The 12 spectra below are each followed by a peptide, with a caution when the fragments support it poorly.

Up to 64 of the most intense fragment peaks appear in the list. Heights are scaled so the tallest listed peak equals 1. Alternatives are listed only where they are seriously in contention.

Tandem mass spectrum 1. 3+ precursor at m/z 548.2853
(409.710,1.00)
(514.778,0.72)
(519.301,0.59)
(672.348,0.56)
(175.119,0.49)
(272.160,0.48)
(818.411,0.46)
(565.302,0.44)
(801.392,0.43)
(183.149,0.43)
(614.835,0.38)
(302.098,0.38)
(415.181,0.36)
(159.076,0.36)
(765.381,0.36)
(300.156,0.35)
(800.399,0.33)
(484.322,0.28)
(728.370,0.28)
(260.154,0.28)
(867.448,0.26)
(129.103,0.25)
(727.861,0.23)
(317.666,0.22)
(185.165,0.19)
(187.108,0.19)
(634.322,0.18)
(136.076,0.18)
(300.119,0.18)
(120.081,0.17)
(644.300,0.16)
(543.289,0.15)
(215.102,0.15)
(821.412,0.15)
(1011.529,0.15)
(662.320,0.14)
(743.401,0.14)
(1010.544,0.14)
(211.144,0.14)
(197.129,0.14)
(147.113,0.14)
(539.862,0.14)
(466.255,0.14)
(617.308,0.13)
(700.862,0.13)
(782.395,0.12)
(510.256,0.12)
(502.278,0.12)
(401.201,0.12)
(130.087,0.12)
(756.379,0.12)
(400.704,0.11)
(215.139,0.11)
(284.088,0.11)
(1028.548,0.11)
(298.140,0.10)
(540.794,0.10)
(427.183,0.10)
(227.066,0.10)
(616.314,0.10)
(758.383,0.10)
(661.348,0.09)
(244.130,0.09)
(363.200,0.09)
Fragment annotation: 175.119 [y1] | 183.149 [int(PI-CO)] | 187.108 [int(DV-CO)] | 211.144 [int(PI)] | 215.102 [int(DV)] | 260.154 [y4^2+] | 272.160 [a2] | 284.088 [int(E[+57.0215]D-H2O)] | 300.119 [int(PSD)] | 300.156 [b2] | 302.098 [int(E[+57.0215]D)] | 317.666 [y5^2+] | 400.704 [y7-H2O^2+] | 401.201 [y7-NH3^2+] | 409.710 [y7^2+] | 415.181 [b3] | 466.255 [y8^2+] | 502.278 [y4-NH3] | 510.256 [int(PIPSD)] | 514.778 [y9^2+] | 519.301 [y4] | 565.302 [y10^2+] | 614.835 [y11^2+] | 616.314 [y5-H2O] | 634.322 [y5] | 644.300 [int(PSDSTR)] | 672.348 [y12^2+] | 756.379 [y13-H2O^2+] | 765.381 [y13^2+] | 800.399 [y7-H2O] | 801.392 [y7-NH3] | 818.411 [y7] | 1010.544 [y9-H2O] | 1011.529 [y9-NH3] | 1028.548 [y9]
Candidates: {"IE[+57.0215]DVTPIPSDSTRR": 0.45, "[+57.0215]-IEDVTPIPSDSTRR": 0.30, "other": 0.25}
Same sequence; the site is what is uncertain.

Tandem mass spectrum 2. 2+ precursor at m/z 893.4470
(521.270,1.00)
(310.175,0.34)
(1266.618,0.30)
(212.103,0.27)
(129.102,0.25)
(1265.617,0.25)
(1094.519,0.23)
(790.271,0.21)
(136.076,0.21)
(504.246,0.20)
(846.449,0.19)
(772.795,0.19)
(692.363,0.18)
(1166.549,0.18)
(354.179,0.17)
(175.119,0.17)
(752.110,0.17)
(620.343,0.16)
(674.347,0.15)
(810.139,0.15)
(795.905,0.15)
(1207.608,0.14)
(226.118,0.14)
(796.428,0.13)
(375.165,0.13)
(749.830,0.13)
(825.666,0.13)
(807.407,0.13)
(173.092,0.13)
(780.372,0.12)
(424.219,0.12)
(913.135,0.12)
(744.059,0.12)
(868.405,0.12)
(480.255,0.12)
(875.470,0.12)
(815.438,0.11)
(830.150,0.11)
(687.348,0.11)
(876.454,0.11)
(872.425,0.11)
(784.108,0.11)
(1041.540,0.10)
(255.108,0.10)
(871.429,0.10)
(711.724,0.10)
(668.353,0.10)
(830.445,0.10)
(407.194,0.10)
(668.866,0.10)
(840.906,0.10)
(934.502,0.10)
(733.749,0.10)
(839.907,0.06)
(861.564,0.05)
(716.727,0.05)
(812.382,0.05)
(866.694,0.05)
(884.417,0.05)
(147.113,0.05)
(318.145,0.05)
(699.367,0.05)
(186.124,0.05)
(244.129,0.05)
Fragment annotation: 129.102 [y1-H2O] | 136.076 [imm Y] | 147.113 [y1] | 173.092 [b2] | 212.103 [int(PN)] | 244.129 [int(DK)] | 310.175 [y2] | 318.145 [b3-H2O] | 375.165 [int(PNY)] | 407.194 [y3-NH3] | 424.219 [y3] | 504.246 [y4-NH3] | 521.270 [y4] | 620.343 [y5] | 668.353 [y10^2+] | 674.347 [b6-H2O] | 692.363 [b6] | 807.407 [y12^2+] | 934.502 [y7] | 1094.519 [y8] | 1166.549 [b9] | 1207.608 [y9] | 1265.617 [b10] | 1266.618 [b10 iso1]
Candidates: {"ATYDKLC[+57.0215]K[+57.0215]EVPNYK": 0.55, "ATYDKLC[+57.0215]KE[+57.0215]VPNYK": 0.20, "other": 0.25}
Same sequence; the site is what is uncertain.

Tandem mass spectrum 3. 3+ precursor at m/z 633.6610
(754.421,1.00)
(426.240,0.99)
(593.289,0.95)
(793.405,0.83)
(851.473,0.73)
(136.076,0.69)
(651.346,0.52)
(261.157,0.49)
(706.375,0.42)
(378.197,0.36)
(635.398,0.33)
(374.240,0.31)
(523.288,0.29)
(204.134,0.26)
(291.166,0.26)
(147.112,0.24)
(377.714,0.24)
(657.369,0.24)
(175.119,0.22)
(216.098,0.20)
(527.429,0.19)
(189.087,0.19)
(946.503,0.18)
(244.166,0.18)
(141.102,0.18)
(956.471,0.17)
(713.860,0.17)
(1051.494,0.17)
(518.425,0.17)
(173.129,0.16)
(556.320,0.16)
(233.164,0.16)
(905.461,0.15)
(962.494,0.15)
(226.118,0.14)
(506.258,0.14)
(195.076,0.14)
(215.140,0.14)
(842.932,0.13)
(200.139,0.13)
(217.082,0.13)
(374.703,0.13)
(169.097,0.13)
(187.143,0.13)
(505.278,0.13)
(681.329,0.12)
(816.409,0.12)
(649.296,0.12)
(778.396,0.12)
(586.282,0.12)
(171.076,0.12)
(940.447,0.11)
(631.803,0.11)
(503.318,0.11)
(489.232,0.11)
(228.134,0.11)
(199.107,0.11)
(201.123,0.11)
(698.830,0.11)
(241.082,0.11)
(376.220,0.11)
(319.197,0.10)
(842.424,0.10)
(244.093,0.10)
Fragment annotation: 147.112 [y1] | 199.107 [b2-NH3] | 200.139 [y2-H2O] | 201.123 [y2-NH3] | 319.197 [y3] | 503.318 [y5] | 649.296 [b10^2+] | 698.830 [b11^2+] | 842.424 [y14^2+] | 842.932 [y14^2+ iso1]
Candidates: {"SKEELH[+57.0215]QDC[+57.0215]LVLATAK": 0.20, "SKEELHQD[+57.0215]C[+57.0215]LVLATAK": 0.05, "SKEE[+57.0215]LHQDC[+57.0215]LVLATAK": 0.05, "SKE[+57.0215]ELHQDC[+57.0215]LVLATAK": 0.05, "other": 0.65}
Same sequence; the site is what is uncertain.

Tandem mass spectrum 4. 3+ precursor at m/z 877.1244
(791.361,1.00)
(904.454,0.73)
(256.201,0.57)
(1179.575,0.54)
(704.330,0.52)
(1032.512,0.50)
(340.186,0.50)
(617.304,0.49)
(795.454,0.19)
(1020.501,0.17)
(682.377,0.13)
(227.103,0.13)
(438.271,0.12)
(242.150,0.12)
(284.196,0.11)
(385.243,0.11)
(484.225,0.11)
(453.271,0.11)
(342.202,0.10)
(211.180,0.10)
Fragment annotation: 227.103 [int(PE)] | 242.150 [int(QL)] | 256.201 [a2] | 284.196 [b2] | 340.186 [int(PEL)] | 342.202 [int(ILD)] | 385.243 [b3] | 438.271 [b4-H2O] | 453.271 [int(PELI)] | 617.304 [y6] | 682.377 [b6] | 704.330 [y7] | 791.361 [y8] | 795.454 [b7] | 904.454 [y9] | 1032.512 [y10] | 1179.575 [y11]
Candidates: {"[+57.0215]-LLTAPELILDQWFQLSSSGPNSR": 0.35, "other": 0.65}

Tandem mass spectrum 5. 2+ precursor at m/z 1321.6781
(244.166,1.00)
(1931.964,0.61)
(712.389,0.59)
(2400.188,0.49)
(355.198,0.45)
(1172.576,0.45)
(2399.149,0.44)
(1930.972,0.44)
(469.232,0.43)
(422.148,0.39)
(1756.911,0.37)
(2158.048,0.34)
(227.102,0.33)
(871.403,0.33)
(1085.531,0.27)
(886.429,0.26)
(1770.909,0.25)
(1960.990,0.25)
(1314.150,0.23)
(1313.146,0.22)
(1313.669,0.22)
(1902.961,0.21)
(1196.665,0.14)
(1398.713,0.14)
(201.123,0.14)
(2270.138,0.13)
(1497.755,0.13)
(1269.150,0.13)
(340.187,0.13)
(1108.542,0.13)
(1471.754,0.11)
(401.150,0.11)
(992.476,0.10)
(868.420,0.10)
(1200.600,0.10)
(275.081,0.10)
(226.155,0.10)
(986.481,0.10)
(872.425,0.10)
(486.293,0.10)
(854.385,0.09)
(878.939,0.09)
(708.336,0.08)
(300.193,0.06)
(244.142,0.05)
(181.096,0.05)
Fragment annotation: 201.123 [b2] | 226.155 [y2-H2O] | 227.102 [int(PE)] | 244.166 [y2] | 275.081 [int(NC[+57.0215])] | 300.193 [b3] | 340.187 [int(PEI)] | 355.198 [y3-H2O] | 401.150 [int(C[+71.0371]PE)] | 469.232 [int(PEIE)] | 486.293 [y4] | 712.389 [y6] | 868.420 [y7-H2O] | 886.429 [y7] | 1172.576 [b10] | 1269.150 [y21-H2O^2+] | 1313.146 [precursor-NH3^2+] | 1756.911 [b15] | 1902.961 [a16] | 1930.972 [b16] | 1931.964 [b16 iso1] | 2270.138 [b19] | 2399.149 [b20]
Candidates: {"SLVQNNC[+57.0215]LSRPNIFLC[+71.0371]PEIEPK": 0.40, "other": 0.60}

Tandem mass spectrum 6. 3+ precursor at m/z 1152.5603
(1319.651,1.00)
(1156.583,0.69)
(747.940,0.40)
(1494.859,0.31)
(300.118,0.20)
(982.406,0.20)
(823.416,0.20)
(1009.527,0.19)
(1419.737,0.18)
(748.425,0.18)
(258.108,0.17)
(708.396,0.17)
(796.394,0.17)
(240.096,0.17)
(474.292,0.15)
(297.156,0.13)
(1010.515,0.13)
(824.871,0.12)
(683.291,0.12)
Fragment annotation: 240.096 [b2-H2O] | 258.108 [b2] | 297.156 [int(PQA)] | 300.118 [int(PSD)] | 474.292 [y4] | 708.396 [y6] | 823.416 [y7] | 982.406 [b9] | 1009.527 [y9] | 1156.583 [y10] | 1319.651 [y11]
Candidates: {"EQPSDPQAEQELINSIEQVYFSVDSFDIVK via the M+1 peak": 0.85, "other": 0.15}
Elemental formula: C153H232N36O55 | Calculated monoisotopic mass: 3453.6464 Da | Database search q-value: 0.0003

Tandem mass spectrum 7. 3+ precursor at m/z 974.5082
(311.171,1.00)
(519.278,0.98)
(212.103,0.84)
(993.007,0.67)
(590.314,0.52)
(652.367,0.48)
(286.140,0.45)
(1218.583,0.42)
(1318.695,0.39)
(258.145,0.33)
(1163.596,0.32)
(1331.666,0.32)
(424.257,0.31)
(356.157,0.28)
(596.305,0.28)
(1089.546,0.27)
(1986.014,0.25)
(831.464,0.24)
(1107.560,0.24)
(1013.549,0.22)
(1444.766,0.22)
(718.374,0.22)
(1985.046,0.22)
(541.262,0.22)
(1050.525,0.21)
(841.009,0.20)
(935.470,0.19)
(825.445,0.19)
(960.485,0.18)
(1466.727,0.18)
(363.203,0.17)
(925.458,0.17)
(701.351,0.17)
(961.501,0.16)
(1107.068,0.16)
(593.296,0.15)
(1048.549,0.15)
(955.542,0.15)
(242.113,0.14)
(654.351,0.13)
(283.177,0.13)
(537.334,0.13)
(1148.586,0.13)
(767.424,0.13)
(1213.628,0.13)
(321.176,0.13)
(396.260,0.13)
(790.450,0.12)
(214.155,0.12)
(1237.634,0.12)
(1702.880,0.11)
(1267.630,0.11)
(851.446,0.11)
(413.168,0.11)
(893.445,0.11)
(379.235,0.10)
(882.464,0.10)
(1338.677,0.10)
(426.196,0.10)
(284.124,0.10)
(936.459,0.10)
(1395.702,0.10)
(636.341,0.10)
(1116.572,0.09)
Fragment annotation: 212.103 [int(PN)] | 258.145 [a2] | 284.124 [int(DPA)] | 286.140 [b2] | 311.171 [int(PNV)] | 321.176 [y3] | 413.168 [int(PADE)] | 424.257 [int(PNVL)] | 426.196 [int(DPNV)] | 519.278 [y5] | 541.262 [int(PADEK)] | 590.314 [y6] | 596.305 [b5] | 652.367 [int(PNVLLD)] | 701.351 [y7-NH3] | 718.374 [y7] | 831.464 [y8] | 851.446 [y15^2+] | 935.470 [y17-H2O^2+] | 960.485 [y9] | 993.007 [y18^2+] | 1050.525 [y19^2+] | 1089.546 [y10] | 1107.068 [y20^2+] | 1107.560 [y20^2+ iso1] | 1163.596 [y21^2+] | 1218.583 [y11] | 1318.695 [y24^2+] | 1331.666 [y12] | 1444.766 [y13]
Candidates: {"[+57.0215]-IDPNVLLDPADEKLLEEEIQAPTSSK": 0.40, "ID[+57.0215]PNVLLDPADEKLLEEEIQAPTSSK": 0.30, "other": 0.30}
Same sequence; the site is what is uncertain.

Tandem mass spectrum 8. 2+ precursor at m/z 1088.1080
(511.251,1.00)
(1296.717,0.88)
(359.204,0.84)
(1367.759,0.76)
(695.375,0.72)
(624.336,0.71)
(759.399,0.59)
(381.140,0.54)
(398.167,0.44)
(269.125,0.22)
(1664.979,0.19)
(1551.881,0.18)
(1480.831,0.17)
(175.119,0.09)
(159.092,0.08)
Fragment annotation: 175.119 [y1] | 269.125 [b2] | 359.204 [y3] | 381.140 [b3-NH3] | 398.167 [b3] | 511.251 [b4] | 624.336 [b5] | 695.375 [b6] | 759.399 [y7] | 1296.717 [y12] | 1367.759 [y13] | 1480.831 [y14] | 1551.881 [y15]
Candidates: {"[+57.0215]-NPEILAIAPVLLDALTDPSR": 0.70, "other": 0.30}

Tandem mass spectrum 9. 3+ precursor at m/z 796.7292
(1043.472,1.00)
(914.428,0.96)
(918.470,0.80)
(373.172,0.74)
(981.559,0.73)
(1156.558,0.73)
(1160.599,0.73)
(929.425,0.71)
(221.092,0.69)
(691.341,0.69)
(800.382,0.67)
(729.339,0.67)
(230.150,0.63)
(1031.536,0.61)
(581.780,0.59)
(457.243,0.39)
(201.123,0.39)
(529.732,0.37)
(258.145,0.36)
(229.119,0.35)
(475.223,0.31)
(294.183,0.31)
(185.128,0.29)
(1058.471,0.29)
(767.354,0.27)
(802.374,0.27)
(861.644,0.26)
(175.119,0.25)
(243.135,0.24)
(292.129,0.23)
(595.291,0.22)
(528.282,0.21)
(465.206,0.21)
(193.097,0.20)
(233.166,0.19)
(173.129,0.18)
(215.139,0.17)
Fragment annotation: 201.123 [int(DL-CO)] | 215.139 [int(EL-CO)] | 229.119 [int(DL)] | 230.150 [a2] | 243.135 [int(EL)] | 258.145 [b2] | 292.129 [int(QY)] | 294.183 [y2] | 373.172 [b3] | 457.243 [y3] | 528.282 [y4] | 691.341 [y5] | 729.339 [b6] | 800.382 [b7] | 802.374 [y6-NH3] | 918.470 [y7] | 929.425 [b8] | 1058.471 [b9] | 1160.599 [y9]
Candidates: {"[+57.0215]-TVDLQDAEEAVELVQYAYFK": 0.45, "TVD[+57.0215]LQDAEEAVELVQYAYFK": 0.20, "other": 0.35}
Same sequence; the site is what is uncertain.

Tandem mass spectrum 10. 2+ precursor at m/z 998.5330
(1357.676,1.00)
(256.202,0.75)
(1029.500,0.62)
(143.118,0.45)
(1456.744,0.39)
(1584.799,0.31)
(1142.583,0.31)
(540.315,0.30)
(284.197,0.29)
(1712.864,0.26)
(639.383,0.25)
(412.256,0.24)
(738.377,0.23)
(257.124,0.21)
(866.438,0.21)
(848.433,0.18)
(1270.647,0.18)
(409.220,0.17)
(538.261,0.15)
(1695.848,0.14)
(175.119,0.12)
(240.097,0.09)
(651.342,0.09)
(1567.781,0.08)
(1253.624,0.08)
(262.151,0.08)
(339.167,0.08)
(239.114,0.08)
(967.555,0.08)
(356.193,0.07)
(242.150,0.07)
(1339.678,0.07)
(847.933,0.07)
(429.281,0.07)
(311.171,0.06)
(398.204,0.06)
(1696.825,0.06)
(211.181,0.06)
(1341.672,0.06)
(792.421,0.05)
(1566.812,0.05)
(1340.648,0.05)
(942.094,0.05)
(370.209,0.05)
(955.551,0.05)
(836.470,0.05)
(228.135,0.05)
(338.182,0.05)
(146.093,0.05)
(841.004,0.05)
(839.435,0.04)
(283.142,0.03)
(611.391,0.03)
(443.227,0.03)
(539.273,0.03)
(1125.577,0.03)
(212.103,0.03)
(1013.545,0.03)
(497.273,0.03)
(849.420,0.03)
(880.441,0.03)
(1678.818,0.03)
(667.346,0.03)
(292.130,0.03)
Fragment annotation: 143.118 [a1] | 175.119 [y1] | 228.135 [int(QV)] | 242.150 [int(LQ)] | 256.202 [a2] | 257.124 [int(QQ)] | 262.151 [y2] | 284.197 [b2] | 292.130 [int(YQ)] | 356.193 [int(QQV)] | 370.209 [int(LQQ)] | 409.220 [y3] | 412.256 [b3] | 443.227 [int(QQVS)] | 538.261 [y4] | 540.315 [b4] | 611.391 [a5] | 639.383 [b5] | 651.342 [y5] | 738.377 [y6] | 836.470 [b7-H2O] | 847.933 [y14-H2O^2+] | 848.433 [y7-H2O] | 866.438 [y7] | 967.555 [b8] | 1029.500 [y8] | 1142.583 [y9] | 1253.624 [y10-NH3] | 1270.647 [y10] | 1340.648 [y11-NH3] | 1357.676 [y11] | 1456.744 [y12] | 1567.781 [y13-NH3] | 1584.799 [y13] | 1695.848 [y14-NH3] | 1712.864 [y14]
Candidates: {"[+57.0215]-LLQQVSQIYQSIEFSR": 0.70, "other": 0.30}

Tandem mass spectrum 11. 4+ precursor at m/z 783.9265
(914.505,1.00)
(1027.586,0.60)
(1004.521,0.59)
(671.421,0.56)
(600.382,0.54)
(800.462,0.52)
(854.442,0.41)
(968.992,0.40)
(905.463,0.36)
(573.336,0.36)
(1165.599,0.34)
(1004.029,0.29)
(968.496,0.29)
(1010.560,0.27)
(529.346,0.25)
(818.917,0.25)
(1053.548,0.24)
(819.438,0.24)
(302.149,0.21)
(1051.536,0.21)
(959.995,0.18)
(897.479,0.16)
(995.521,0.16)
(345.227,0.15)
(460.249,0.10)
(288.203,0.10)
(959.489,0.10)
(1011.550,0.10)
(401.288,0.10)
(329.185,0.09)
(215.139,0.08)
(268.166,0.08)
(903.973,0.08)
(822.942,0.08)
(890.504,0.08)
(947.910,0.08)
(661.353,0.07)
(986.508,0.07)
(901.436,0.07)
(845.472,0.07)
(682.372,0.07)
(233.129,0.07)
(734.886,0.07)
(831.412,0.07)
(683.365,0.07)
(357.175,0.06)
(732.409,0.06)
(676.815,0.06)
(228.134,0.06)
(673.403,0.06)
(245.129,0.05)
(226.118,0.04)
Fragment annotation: 228.134 [int(LN)] | 268.166 [int(GLP)] | 288.203 [y2] | 329.185 [a3] | 357.175 [b3] | 401.288 [y3] | 529.346 [y4] | 600.382 [y5] | 671.421 [y6] | 800.462 [y7] | 822.942 [b15-H2O^2+] | 897.479 [y8-NH3] | 914.505 [y8] | 959.489 [b18-H2O^2+] | 959.995 [b18-H2O^2+ iso1] | 968.496 [b18^2+] | 968.992 [b18^2+ iso1] | 1010.560 [y9-NH3] | 1027.586 [y9] | 1053.548 [b20^2+]
Candidates: {"E[+57.0215]GLPVALDKHILGFDTGDAVLNEAAQILR": 0.10, "[+57.0215]-EGLPVALDKHILGFDTGDAVLNEAAQILR": 0.05, "EGLPVALDKH[+57.0215]ILGFDTGDAVLNEAAQILR": 0.05, "EGLPVALDK[+57.0215]HILGFDTGDAVLNEAAQILR": 0.05, "other": 0.75}
Same sequence; the site is what is uncertain.

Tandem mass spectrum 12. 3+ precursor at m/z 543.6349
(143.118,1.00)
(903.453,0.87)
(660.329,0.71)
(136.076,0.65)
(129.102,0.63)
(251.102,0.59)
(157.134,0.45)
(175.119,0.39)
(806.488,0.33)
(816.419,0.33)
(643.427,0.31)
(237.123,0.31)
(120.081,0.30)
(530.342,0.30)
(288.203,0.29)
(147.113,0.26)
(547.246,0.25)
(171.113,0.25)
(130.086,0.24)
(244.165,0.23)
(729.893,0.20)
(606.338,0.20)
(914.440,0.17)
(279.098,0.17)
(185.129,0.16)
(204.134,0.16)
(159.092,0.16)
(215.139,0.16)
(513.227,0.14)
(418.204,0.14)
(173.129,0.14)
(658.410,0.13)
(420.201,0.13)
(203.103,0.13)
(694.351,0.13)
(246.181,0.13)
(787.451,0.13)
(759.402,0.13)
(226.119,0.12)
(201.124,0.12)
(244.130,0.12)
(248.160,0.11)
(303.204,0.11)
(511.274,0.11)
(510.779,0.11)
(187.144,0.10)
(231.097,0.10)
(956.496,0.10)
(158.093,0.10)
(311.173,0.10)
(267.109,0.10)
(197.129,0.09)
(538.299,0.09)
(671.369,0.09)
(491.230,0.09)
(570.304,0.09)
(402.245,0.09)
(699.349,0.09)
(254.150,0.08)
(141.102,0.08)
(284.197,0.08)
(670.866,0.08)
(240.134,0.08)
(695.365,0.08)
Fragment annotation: 129.102 [y1-H2O] | 130.086 [y1-NH3] | 143.118 [a2] | 147.113 [y1] | 171.113 [b2] | 244.165 [a3] | 246.181 [y2] | 254.150 [b3-H2O] | 606.338 [y10-NH3^2+] | 658.410 [y6] | 729.893 [y12^2+] | 787.451 [y7]
Candidates: {"GITEQQK[+57.0215]EGLEIVK": 0.25, "GITE[+57.0215]QQKEGLEIVK": 0.10, "other": 0.65}
Same sequence; the site is what is uncertain.

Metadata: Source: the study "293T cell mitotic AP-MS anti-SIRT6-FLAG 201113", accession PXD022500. The sample comes from Homo sapiens. Recorded for this sample: strain: HEK293T; material: cells; treatment: paclitaxel (mitotic arrest); time: mitosis; medium: DMEM with 10% fetal bovine serum; extract: anti-FLAG immunoprecipitation, in-gel digest. Enzymatic digestion was performed using trypsin. Instrument and fragmentation method: Q Exactive HF, HCD.